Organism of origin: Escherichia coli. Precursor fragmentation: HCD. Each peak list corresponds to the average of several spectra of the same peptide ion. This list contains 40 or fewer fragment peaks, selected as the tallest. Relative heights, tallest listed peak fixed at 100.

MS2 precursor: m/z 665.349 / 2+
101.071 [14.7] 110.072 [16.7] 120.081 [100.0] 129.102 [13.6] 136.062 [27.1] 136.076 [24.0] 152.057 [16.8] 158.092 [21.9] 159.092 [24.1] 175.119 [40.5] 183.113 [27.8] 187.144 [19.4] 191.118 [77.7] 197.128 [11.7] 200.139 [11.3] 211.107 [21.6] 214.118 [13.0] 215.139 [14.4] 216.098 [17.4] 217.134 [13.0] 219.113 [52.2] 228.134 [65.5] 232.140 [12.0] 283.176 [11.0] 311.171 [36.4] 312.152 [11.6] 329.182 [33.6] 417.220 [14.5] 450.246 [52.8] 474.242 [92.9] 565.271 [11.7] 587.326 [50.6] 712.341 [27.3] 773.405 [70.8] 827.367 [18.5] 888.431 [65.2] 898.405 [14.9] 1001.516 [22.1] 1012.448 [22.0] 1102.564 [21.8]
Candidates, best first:
#1 LNTLDWLGGQGR - firm, 99%
Mods: none; Monoisotopic mass: 1328.6837 Da; Stretches of unproven order: L1-N2, G9-Q10
Assignments:
101.071 [14.7] [Imm-Q] 110.072 [16.7] [?] 120.081 [100.0] [?] 129.102 [13.6] [?] 136.062 [27.1] [?] 136.076 [24.0] [?] 152.057 [16.8] [?] 158.092 [21.9] [y1-NH3] 159.092 [24.1] [Imm-W] 175.119 [40.5] [y1] 183.113 [27.8] [?] 187.144 [19.4] [internal TL-CO] 191.118 [77.7] [?] 197.128 [11.7] [internal TL-H2O] 200.139 [11.3] [a2] 211.107 [21.6] [b2-NH3] 214.118 [13.0] [?] 215.139 [14.4] [internal TL] 216.098 [17.4] [internal NT] 217.134 [13.0] [?] 219.113 [52.2] [?] 228.134 [65.5] [b2] 232.140 [12.0] [y2] 283.176 [11.0] [?] 311.171 [36.4] [b3-H2O] 312.152 [11.6] [b3-NH3] 329.182 [33.6] [b3] 417.220 [14.5] [y4] 450.246 [52.8] [?] 474.242 [92.9] [y5] 565.271 [11.7] [?] 587.326 [50.6] [y6] 712.341 [27.3] [?] 773.405 [70.8] [y7] 827.367 [18.5] [?] 888.431 [65.2] [y8] 898.405 [14.9] [?] 1001.516 [22.1] [y9] 1012.448 [22.0] [?] 1102.564 [21.8] [y10]